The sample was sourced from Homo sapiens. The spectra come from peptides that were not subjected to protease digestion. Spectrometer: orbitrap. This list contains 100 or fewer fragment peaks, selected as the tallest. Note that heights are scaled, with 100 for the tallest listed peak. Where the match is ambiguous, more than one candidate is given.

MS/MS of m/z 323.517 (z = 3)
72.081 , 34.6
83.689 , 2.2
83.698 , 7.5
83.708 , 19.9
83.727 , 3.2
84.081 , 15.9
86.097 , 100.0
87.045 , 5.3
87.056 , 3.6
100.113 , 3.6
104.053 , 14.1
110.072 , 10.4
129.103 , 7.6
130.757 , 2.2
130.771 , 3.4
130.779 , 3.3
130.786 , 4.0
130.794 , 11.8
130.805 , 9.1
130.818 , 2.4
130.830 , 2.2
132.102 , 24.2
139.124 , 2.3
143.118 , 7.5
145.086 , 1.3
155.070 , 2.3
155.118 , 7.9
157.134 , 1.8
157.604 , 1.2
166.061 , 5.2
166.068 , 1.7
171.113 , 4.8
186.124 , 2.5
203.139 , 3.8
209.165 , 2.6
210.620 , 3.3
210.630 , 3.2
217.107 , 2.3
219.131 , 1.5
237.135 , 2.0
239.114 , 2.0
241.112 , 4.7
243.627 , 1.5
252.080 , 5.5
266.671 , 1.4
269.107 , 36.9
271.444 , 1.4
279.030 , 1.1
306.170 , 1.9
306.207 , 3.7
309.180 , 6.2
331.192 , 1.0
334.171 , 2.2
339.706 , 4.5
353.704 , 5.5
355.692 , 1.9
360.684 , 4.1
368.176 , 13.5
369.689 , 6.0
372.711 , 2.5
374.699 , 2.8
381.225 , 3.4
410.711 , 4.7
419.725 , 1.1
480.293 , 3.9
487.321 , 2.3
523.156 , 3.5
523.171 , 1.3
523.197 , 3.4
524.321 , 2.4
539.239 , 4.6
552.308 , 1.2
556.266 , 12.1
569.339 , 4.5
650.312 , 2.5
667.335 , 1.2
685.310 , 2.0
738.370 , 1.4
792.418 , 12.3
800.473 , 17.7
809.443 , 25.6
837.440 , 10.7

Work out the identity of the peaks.
72.08 [Imm-V]; 84.08 [Imm-K-NH3]; 86.10 [Imm-L/I]; 87.06 [Imm-N]; 104.05 [Imm-M]; 110.07 [Imm-H]; 132.10 [y(1)]; 143.12 [internal VA-CO]; 171.11 [internal VA]; 186.12 [internal GK]; 203.14 [y(2)]; 237.14 [internal HV]; 241.11 [a(2)]; 269.11 [b(2)]; 334.17 [b(6)^2]; 368.18 [b(3)]; 374.70 [b(7)-H2O^2]; 410.71 [b(8)-NH3^2]; 487.32 [y(5)]; 539.24 [b(5)]; 650.31 [b(6)-NH3]; 667.34 [b(6)]; 809.44 [a(8)]; 837.44 [b(8)]

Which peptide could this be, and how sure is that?
MHVNGKVAL
Estimated confidence: 99%

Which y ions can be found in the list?
y1, y2 and y5.

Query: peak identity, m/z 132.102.
The signal at m/z 132.102 is annotated y(1): the last residue (L), charge 1+.

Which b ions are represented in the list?
b2, b3, b5, b6 and b8.